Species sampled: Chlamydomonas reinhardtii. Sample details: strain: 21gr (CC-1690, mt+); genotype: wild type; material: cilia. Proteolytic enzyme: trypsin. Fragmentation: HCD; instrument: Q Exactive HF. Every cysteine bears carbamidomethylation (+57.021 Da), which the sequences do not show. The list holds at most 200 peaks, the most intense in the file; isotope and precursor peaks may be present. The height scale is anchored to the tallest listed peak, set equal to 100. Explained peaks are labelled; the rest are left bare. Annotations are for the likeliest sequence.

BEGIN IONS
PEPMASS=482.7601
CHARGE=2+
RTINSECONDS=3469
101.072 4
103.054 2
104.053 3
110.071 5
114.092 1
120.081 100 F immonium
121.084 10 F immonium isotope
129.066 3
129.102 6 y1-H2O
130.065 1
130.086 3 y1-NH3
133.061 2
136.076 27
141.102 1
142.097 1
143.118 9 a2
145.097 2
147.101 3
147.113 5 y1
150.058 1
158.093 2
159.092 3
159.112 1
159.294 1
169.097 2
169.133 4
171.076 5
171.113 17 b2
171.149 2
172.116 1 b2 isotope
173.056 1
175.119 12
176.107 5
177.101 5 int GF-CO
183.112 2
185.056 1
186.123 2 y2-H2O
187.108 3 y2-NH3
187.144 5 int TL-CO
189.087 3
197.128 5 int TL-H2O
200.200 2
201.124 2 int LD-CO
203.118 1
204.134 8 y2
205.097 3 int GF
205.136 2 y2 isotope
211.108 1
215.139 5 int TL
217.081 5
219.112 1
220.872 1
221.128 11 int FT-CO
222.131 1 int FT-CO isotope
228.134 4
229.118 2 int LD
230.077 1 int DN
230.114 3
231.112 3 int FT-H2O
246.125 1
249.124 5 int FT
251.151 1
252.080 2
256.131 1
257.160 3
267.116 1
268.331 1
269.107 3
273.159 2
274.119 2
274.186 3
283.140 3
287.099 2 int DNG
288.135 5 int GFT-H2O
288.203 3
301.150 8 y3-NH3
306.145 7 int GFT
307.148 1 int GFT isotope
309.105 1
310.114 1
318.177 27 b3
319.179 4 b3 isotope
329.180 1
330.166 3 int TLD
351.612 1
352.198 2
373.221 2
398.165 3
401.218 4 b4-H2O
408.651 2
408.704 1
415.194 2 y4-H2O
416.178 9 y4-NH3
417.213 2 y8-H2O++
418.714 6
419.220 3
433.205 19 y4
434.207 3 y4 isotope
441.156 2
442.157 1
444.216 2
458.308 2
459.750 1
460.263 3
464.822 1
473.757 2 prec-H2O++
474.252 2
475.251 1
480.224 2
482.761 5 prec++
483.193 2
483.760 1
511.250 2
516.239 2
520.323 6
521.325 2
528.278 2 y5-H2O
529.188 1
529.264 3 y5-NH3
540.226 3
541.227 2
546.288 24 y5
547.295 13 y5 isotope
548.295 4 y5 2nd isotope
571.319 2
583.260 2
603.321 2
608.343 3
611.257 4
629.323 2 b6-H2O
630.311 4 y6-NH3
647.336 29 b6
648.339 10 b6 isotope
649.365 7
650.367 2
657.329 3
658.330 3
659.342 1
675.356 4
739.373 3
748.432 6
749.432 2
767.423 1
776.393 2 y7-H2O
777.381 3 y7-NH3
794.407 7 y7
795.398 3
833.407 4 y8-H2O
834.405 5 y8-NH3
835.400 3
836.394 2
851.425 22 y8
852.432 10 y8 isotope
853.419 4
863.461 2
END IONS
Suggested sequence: LGFTLDNGK (confident, 99%)
Formula: C43H69N11O14
Calculated mass: 963.5025 Da
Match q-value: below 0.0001
Neutral mass: 963.506 Da
Order not fixed by the main ion series: none